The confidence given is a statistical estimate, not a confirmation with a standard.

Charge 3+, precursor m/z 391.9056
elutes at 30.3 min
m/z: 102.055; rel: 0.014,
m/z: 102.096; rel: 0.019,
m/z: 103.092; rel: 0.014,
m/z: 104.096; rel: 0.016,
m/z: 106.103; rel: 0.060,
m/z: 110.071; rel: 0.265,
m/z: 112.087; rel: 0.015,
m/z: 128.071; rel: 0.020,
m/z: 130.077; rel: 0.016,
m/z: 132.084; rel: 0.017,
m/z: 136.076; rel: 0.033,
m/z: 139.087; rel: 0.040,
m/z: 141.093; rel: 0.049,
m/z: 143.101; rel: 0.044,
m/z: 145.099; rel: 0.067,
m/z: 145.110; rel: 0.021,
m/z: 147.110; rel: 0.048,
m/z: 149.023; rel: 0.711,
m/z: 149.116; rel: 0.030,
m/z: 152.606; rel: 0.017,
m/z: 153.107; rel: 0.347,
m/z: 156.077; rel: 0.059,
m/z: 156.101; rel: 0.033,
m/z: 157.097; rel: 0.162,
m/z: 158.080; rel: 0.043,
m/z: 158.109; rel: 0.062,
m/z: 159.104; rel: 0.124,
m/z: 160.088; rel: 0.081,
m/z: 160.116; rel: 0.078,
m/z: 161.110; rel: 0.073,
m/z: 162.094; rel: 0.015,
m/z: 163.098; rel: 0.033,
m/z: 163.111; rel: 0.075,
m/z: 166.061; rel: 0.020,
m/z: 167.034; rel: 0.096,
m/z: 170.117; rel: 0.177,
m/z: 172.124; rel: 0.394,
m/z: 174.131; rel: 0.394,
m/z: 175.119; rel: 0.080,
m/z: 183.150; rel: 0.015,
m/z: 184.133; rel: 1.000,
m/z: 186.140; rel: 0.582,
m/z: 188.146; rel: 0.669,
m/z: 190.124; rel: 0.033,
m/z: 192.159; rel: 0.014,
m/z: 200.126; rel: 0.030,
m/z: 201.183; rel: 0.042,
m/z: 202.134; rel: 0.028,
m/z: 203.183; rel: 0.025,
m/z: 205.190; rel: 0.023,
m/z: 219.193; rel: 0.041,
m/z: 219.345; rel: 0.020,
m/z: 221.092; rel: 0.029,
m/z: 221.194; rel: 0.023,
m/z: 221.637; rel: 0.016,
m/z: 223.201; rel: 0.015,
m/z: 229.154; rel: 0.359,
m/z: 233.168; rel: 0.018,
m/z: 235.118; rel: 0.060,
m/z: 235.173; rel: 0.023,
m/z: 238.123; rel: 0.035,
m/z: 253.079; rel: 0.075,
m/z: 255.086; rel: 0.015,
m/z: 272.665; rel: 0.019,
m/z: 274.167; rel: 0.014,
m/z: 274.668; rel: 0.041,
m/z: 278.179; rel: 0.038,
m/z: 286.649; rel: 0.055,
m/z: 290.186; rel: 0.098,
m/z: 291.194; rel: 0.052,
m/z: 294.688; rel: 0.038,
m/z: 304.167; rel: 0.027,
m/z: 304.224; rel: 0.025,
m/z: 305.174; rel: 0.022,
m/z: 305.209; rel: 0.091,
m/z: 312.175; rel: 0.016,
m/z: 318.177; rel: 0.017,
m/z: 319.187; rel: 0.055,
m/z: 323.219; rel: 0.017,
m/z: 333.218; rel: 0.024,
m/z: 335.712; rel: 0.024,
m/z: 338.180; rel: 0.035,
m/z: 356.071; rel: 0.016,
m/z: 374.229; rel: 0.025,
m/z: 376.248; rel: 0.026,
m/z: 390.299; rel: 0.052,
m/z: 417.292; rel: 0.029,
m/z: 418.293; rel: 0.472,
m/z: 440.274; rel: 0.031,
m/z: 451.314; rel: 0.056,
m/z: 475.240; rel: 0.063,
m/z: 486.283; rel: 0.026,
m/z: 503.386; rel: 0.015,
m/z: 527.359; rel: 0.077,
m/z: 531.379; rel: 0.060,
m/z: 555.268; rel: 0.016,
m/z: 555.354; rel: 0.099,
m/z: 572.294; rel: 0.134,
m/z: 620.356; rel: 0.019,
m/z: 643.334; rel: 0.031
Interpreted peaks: y1 +R (175.119) | y2 +Y (338.180) | y3 +H (475.240) | y3++ (238.123) | y4 +P (572.294) | y4++ (286.649) | y5 +A (643.334) | b1 +(+304.21)-L (418.293) | b2 +L (531.379) | y4-NH3 (555.268) | a1 (390.299) | a2 (503.386) | imm(H) (110.071) | imm(R-NH3) (112.087) | imm(Y) (136.076) | intact tag (305.209)
Ranked matches:
#1 (+304.21)-LLAPHYR	0.90
Molecular formula: C48[13C]7H88N15[15N]O12; Error: -2.0 ppm; Backbone bonds with an ion: 6 of 6; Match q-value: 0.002; Protein's organism: Penaeus vannamei; Observed mass: 1172.695 Da; Order taken from the database: none

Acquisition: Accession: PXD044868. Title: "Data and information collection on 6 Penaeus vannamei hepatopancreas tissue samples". Sample: Penaeus vannamei. Sample conditions: material: hepatopancreas; treatment: white spot syndrome virus infection; time: 12 h post infection. Peptides were generated by digestion with trypsin. Instrument | Q Exactive HF.